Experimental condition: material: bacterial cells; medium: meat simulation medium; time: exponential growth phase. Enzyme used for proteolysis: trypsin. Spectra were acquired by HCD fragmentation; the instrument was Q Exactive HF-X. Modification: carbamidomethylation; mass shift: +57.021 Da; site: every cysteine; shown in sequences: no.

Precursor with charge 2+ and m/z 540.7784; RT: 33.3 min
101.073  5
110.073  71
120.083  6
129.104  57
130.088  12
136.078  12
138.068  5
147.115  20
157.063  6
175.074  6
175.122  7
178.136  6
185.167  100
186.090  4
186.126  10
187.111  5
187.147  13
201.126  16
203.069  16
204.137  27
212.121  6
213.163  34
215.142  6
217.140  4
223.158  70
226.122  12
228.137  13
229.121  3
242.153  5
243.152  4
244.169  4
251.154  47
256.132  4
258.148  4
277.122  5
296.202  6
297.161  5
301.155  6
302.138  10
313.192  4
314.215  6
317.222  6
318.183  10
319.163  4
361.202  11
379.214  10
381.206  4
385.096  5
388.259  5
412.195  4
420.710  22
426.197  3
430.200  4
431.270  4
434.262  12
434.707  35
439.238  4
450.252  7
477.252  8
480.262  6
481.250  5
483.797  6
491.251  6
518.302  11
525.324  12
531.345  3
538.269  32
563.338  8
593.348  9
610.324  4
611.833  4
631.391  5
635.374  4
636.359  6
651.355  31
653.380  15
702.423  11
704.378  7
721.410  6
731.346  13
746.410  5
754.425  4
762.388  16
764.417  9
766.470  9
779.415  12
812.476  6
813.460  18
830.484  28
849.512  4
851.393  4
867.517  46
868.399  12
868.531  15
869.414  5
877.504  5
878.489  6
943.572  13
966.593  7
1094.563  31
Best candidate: SDVQLGYNGK (confidence 99%)
PTMs: none
Molecular formula: C46H73N13O17
Calculated mass: 1079.5247 Da
Error: +16.2 ppm
Matched intensity: 24%
Cleavages seen: 8 of 9
Species: Brochothrix thermosphacta
Neutral mass: 1079.542 Da
Peak labels: 129.104 -> y1-H2O, 538.269 -> y5, 651.355 -> y6, 204.137 -> y2, 147.115 -> y1, 203.069 -> b2, 762.388 -> y7-NH3, 136.078 -> immonium Y, 779.415 -> y7, 130.088 -> y1-NH3, 302.138 -> b3, 318.183 -> y3, 186.126 -> y2-H2O, 301.155 -> y3-NH3, 175.074 -> a2, 878.489 -> y8, 101.073 -> immonium Q, 481.250 -> y4, 187.111 -> y2-NH3, 430.200 -> b4